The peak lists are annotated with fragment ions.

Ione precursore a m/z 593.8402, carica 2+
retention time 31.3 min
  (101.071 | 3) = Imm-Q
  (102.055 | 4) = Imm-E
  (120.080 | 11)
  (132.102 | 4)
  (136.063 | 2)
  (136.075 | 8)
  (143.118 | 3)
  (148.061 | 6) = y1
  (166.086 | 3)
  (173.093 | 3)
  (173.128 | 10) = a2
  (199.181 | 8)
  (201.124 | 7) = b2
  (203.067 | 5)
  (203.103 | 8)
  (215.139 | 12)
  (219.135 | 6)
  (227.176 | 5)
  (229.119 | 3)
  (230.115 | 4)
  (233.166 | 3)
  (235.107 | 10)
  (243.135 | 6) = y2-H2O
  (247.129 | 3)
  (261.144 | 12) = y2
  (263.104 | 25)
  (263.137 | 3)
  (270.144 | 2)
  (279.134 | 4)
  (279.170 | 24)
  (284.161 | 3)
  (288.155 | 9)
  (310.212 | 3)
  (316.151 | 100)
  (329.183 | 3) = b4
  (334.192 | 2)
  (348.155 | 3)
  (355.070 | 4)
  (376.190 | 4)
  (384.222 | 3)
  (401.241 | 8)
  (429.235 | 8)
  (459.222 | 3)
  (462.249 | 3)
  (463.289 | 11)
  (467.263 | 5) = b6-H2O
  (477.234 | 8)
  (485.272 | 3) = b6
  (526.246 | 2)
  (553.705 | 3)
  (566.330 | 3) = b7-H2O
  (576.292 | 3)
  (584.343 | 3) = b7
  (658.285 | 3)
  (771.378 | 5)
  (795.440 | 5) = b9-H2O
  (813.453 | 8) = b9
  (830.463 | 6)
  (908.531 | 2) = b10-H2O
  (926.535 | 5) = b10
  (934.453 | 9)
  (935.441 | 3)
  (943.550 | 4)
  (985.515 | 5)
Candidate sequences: {"TVGAGVVTQIIE": "confident, 99%"}
Modifications: none; Calculated mass: 1185.6605 Da; Error: +4.5 ppm; Backbone bonds with an ion: 7 of 11; Protein: Elongation factor Tu (tuf, A0A1M6M036); Location: 389-400; Observed mass: 1185.666 Da; Order taken from the database: T1-V2, G3-A4, G5-V6, T8-Q9

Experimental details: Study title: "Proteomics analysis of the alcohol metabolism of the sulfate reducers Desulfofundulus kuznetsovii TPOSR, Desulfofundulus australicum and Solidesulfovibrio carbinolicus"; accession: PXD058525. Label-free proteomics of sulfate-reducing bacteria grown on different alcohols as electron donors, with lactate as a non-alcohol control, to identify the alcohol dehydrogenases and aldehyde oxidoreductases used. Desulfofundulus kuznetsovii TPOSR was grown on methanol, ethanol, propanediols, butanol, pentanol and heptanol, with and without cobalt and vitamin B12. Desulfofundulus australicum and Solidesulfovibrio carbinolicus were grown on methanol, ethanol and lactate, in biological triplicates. Experimental condition: organism: Desulfofundulus kuznetsovii; strain: TPOSR; material: cells; genotype: wild type; treatment: electron donor: butanol; dose: 5 mM; medium: sulfate basal medium with cobalt and vitamin B12; time: mid-exponential phase; setting: 55 °C. enzyme=trypsin. Spectra were acquired by HCD fragmentation; the instrument was Orbitrap Exploris 480.